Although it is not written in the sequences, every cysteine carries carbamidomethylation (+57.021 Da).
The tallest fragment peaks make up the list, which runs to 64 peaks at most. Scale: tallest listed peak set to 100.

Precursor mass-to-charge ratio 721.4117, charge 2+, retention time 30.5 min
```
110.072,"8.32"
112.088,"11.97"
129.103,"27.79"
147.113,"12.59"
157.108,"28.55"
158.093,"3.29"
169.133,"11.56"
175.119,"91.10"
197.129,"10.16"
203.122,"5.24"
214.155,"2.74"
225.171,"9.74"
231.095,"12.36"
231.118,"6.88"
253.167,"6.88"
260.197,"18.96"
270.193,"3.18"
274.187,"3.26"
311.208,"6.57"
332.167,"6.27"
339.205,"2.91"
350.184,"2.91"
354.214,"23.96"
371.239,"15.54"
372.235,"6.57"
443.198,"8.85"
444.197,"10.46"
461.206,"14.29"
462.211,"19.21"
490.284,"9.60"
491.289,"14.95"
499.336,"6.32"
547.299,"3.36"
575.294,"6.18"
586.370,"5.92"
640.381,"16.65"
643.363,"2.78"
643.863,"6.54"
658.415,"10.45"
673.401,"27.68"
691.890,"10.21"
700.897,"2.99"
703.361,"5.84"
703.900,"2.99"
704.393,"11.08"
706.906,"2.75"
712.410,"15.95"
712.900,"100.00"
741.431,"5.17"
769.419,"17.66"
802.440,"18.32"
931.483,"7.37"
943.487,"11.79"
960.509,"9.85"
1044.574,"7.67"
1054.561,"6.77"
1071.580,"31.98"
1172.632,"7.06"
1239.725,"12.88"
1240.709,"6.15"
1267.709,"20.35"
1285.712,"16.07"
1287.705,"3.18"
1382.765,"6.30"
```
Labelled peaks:
112.088	imm. R-17
157.108	y1-18
158.093	y1-17
169.133	internal-PV-28
175.119	y1
197.129	internal-PV
253.167	b2-17
270.193	b2
274.187	y2
354.214	y3-17
371.239	y3
499.336	y4
586.370	y5
640.381	b5
643.363	y11^2+
673.401	y6
712.410	parent-18^2+
712.900	parent-17^2+
741.431	a6
769.419	b6
802.440	y7
931.483	y8
943.487	b8
1044.574	y9
1054.561	b9-17
1071.580	b9
1172.632	y10
1267.709	b11
1285.712	y11
Candidate peptides:
1) RLQIEESSKPVR, 0.99
PTMs: none
Calculated mass: 1440.8049 Da
Mass error: +2.8 ppm
Intensity explained: 63%
Protein: General transcription factor IIF subunit 2 (GTF2F2, P13984)
Position in protein: 129-140
Neutral mass: 1440.809 Da
Order not fixed by the main ion series: none

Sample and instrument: Sampled organism(s): Homo sapiens. Sample conditions: material: cell line; strain: OVCAR5. Digested with trypsin. Frag. method: HCD.